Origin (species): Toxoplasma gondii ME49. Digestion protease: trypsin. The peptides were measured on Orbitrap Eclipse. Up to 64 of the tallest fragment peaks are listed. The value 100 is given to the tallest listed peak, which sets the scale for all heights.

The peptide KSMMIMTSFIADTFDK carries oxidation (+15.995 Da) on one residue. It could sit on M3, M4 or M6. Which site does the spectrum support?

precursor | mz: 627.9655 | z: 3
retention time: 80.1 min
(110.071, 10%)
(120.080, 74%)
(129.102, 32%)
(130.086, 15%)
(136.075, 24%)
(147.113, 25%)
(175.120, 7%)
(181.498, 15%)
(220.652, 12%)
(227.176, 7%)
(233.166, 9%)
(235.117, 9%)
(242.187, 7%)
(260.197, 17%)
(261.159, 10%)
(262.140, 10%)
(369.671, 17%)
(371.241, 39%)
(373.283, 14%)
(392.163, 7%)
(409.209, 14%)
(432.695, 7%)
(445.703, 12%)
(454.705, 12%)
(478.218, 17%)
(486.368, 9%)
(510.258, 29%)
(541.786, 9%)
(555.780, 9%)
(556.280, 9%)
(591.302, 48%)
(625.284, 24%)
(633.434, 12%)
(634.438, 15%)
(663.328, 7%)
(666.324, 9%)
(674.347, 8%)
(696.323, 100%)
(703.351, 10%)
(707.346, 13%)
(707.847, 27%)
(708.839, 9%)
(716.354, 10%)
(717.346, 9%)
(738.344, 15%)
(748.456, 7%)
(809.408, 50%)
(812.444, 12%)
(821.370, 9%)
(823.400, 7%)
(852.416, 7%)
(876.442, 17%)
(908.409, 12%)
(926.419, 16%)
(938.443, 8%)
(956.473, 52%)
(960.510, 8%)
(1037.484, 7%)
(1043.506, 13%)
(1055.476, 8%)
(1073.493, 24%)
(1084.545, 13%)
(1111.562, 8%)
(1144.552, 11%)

For b4 at 478.218 and b5 at 591.302, M6 gives a match and placement on M4 gives none. Checked against b4 at 478.218 and b5 at 591.302: M6 fits, no fit for M3. site: M6 | peptide: KSMMIM[Oxidation]TSFIADTFDK.

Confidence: 0.99
Fragment matches:
  120.080 F immonium
  129.102 y1-H2O
  130.086 y1-NH3
  147.113 y1
  233.166 FI-CO internal
  261.159 FI internal
  262.140 y2
  369.671 b6^2
  409.209 y3
  454.705 b8-H2O^2
  478.218 b4
  510.258 y4
  591.302 b5
  625.284 y5
  696.323 y6
  738.344 b6
  809.408 y7
  821.370 b7-H2O
  908.409 b8-H2O
  926.419 b8
  956.473 y8
  1043.506 y9
  1055.476 b9-H2O
  1073.493 b9
  1144.552 y10